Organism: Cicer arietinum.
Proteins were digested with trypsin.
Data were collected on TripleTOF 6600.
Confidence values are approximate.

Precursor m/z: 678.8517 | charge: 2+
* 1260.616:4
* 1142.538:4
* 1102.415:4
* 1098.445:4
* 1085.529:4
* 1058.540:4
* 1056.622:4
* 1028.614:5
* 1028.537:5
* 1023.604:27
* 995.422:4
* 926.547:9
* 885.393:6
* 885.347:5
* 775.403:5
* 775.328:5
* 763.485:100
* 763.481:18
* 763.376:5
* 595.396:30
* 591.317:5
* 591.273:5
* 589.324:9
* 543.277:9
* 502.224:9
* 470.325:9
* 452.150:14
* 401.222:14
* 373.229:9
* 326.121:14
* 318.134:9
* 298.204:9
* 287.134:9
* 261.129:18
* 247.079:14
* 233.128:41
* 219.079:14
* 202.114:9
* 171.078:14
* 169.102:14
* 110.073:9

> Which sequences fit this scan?
DMSPYPAPLIPR (very strong, 99%)

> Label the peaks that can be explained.
ion	m/z
a2	219.079
b2	247.079
y5	595.396
y7	763.481
y8	926.547
y9	1023.604
b10	1085.529

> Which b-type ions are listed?
b2 and b10.